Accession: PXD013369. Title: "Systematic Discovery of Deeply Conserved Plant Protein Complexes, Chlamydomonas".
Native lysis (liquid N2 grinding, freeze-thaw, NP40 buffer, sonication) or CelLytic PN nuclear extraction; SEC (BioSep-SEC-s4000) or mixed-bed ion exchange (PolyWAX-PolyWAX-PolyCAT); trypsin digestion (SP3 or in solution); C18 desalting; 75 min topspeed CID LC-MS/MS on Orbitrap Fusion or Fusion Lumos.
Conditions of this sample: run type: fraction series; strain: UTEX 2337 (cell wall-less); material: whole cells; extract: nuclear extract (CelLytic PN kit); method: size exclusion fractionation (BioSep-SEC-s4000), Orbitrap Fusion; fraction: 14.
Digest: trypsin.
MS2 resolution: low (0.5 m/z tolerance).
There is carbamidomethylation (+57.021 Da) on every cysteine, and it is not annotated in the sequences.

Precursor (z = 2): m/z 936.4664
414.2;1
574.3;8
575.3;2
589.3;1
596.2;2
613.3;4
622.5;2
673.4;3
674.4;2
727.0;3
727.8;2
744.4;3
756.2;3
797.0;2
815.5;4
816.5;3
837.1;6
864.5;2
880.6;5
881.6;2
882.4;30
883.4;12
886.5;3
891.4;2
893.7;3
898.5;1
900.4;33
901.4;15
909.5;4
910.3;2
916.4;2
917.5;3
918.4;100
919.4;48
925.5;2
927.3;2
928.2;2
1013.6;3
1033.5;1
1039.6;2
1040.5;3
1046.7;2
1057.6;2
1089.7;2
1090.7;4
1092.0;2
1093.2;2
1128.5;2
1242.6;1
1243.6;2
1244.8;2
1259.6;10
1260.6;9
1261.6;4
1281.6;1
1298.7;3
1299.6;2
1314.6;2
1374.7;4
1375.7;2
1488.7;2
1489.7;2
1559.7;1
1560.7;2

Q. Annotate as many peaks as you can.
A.
574.3	y5
673.4	y6 +V
744.4	y7 +A
815.5	y8 +A
886.5	y9 +A
1259.6	y12 +PEF
1374.7	y13 +D
1488.7	y14 +N
837.1	y16++ +LA
613.3	b6
1128.5	b11
1298.7	b13 +AV
1039.6	b10-H2O
1040.5	b10-NH3
575.3	y5 isotope
816.5	y8 isotope
1260.6	y12 isotope
1299.6	b13 isotope
1375.7	y13 isotope
1489.7	y14 isotope

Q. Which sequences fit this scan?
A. AQLANDPEFAAAVAQAER
Confidence: 0.99